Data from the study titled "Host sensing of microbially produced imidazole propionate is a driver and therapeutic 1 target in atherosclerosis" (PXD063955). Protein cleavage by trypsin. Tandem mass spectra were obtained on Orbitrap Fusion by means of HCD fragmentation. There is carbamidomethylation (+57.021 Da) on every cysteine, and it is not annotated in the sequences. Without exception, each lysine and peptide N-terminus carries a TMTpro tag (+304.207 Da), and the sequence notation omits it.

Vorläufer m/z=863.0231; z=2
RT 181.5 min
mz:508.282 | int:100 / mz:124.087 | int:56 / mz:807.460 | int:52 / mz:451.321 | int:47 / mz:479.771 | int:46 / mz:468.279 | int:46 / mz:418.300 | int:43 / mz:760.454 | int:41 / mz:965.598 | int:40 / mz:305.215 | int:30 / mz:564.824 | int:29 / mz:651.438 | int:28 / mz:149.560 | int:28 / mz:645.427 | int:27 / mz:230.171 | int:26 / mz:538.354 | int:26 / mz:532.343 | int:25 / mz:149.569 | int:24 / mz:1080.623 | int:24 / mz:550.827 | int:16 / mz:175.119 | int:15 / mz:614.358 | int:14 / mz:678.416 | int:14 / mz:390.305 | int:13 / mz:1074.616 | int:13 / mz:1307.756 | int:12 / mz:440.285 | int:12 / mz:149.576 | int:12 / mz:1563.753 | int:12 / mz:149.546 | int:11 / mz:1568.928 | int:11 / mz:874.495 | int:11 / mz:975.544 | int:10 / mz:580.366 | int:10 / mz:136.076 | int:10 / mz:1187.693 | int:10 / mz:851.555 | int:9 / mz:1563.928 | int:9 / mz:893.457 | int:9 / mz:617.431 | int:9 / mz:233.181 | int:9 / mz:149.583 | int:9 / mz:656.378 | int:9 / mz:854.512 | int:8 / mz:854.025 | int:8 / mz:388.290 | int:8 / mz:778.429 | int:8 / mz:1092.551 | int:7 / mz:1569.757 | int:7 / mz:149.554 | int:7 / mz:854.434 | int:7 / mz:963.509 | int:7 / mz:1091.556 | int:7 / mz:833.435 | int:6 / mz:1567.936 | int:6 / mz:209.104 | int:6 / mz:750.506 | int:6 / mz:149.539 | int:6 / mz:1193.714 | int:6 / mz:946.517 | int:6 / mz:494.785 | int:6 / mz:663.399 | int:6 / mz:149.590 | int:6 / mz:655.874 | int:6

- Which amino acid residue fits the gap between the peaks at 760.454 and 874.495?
  The difference is 114.041, which corresponds to asparagine (N), residue mass 114.043.

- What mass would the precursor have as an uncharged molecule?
  The m/z less the proton mass (1.00728), all multiplied by 2, is 1724.032 Da.

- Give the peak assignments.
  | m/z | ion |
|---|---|
| 451.32 | y1 |
| 418.30 | b1 |
| 760.45 | b4 |
| 965.60 | y6 |
| 305.22 | tag ion |
| 651.44 | y3 |
| 645.43 | b3 |
| 538.35 | y2 |
| 532.34 | b2 |
| 1080.62 | y7 |
| 390.31 | a1 |
| 1074.62 | b7 |
| 1307.76 | y9 |
| 874.50 | b5 |
| 975.54 | b6 |
| 1187.69 | b8 |
| 851.56 | y5 |
| 617.43 | a3 |
| 854.51 | parent-NH3^2 |
| 854.03 | parent-H2O^2 |
| 750.51 | y4 |
| 1193.71 | y8 |

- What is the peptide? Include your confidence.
  LNLN(deam)NTVLSK - 99%

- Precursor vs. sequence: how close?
  The error is -0.7 ppm, given a calculated m/z of 863.0237.

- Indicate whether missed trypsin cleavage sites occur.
  Zero missed sites.

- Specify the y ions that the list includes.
  y1, y2, y3, y4, y5, y6, y7, y8 and y9.